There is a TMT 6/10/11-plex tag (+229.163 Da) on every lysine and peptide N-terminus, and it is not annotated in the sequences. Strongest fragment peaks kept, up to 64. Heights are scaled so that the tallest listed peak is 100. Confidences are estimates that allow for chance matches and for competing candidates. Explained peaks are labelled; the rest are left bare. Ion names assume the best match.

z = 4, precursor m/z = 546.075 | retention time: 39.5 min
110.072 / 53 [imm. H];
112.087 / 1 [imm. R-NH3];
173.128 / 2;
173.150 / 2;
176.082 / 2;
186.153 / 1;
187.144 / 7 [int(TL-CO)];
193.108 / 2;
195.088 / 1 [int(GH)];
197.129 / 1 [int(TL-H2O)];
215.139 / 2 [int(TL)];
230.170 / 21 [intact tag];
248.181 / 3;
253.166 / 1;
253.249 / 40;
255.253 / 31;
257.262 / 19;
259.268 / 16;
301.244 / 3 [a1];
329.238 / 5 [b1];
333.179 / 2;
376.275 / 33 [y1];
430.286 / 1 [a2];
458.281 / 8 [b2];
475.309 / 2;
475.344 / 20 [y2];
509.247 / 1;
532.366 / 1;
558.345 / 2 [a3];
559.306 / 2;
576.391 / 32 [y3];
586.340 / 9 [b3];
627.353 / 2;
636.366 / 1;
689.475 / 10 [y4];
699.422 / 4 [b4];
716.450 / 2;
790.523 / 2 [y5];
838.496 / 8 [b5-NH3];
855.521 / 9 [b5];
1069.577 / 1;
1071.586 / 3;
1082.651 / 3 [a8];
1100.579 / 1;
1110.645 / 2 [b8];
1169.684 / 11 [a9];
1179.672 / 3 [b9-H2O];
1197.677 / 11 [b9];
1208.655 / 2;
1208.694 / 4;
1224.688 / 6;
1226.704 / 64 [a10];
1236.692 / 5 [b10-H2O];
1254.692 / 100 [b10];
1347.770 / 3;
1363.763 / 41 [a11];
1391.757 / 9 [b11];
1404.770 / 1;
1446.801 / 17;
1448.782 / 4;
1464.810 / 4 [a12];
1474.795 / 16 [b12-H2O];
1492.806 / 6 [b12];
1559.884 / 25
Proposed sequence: VEQLRPGTSGHTLTVK, probability 0.99
Matched intensity: 72%; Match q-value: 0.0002; Source protein: Single-stranded DNA binding protein Ssb-like OB fold domain-containing protein (KIW84_043703, A0A9D4XED1); Location: 16-31; Protein's organism: Pisum sativum; Observed mass: 2180.271 Da; Order taken from the database: P6-T8

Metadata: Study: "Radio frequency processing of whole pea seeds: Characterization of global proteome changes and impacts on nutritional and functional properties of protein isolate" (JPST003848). The sample was taken from Lathyrus oleraceus subsp. oleraceus. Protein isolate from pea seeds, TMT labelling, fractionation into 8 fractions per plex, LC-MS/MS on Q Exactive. Sample details: material: seed protein isolate. Protease used: trypsin. Acquisition was done on Q Exactive.